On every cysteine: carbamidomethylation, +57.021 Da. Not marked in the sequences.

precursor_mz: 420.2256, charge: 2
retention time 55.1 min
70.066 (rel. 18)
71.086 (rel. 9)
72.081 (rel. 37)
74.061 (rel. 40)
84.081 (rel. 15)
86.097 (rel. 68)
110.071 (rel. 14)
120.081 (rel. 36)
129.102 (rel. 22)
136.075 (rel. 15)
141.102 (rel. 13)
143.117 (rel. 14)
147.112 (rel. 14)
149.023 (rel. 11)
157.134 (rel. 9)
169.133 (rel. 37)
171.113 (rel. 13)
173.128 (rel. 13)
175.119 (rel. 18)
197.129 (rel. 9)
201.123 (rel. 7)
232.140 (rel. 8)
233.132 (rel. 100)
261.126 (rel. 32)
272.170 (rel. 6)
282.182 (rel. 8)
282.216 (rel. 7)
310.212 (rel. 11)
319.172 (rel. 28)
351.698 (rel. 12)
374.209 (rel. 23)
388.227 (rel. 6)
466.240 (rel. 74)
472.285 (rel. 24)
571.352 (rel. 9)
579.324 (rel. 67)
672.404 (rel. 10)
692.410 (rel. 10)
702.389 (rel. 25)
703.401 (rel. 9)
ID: M(+15.99)LLFSGR (almost certain, 99%)
Modifications: oxidation on M1
Chemical formula: C37H62N10O10S
Theoretical neutral mass: 838.4371 Da
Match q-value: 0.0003
Species: Homo sapiens
Neutral mass: 838.437 Da
Order taken from the database: none
Identified fragments:
* 233.13 = a2
* 466.24 = y4
* 86.10 = imm L/I
* 579.32 = y5
* 120.08 = imm F
* 261.13 = b2
* 319.17 = y3
* 374.21 = b3
* 175.12 = y1
* 310.21 = b3-CH4SO
* 692.41 = y6
* 197.13 = b2-CH4SO
* 232.14 = y2
* 388.23 = prec-CH4SO++

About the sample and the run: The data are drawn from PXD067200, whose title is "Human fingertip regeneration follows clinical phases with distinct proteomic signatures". The sample was obtained from Homo sapiens. Human fingertip amputations were treated with a silicone finger cap with a reservoir from which wound fluid was collected at regular intervals during regeneration. Wound fluid proteomes were profiled by gel-based LC-MS/MS to characterize four clinically defined regeneration phases (coagulation, hypergranulation, proliferation, epithelialization). Each wound fluid sample was separated on a gel and cut into several regions that were measured separately. Sample details: material: wound fluid; clinical group: fingertip amputation wound; treatment: silicone finger cap. Protease for the digest: trypsin. The data come from Q Exactive HF.